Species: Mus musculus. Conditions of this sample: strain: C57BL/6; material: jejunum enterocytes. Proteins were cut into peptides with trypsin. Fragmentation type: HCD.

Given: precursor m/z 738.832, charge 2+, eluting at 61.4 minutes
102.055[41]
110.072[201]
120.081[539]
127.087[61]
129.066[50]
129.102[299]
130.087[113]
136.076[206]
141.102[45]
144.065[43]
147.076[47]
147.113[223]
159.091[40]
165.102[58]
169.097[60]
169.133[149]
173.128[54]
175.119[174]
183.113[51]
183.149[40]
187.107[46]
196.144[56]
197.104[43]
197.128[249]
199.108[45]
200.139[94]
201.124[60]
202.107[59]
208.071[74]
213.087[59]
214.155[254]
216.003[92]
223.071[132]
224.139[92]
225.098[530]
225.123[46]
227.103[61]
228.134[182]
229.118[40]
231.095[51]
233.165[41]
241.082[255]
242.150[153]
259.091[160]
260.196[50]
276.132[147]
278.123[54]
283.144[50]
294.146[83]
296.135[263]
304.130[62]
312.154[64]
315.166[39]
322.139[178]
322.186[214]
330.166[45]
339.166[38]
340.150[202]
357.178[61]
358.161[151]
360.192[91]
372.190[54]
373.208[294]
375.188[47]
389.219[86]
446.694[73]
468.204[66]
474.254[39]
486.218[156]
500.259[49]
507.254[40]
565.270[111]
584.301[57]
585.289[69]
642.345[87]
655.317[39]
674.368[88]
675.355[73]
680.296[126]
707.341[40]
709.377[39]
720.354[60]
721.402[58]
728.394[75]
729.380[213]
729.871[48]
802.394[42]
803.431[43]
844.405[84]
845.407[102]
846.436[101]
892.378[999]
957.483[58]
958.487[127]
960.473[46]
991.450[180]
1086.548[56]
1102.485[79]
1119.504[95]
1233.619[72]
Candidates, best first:
1. [+42.0106]-ESVQVPDDQDFR - fairly confident
Modified residues: acetylation on the N-terminus | Bond coverage: 8 of 11 | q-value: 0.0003 | Protein: START domain-containing protein 10 (Stard10, Q9JMD3) | Residues: 20-31 | Neutral mass: 1475.649 Da
Peak labels:
y1+: 175.119
y2+: 322.186
y4+: 565.270
y5+: 680.296
y7+: 892.378
y7++: 446.694
y8+: 991.450
y9+: 1119.504
b2+: 259.091
b3+: 358.161
b4+: 486.218
b5+: 585.289
y9-NH3+: 1102.485
b2-H2O+: 241.082
b3-H2O+: 340.150
b4-H2O+: 468.204
a1+: 144.065
a2+: 231.095
a3+: 330.166
internal VPD: 312.154
internal SVQ: 315.166
Imm-E: 102.055
Imm-F: 120.081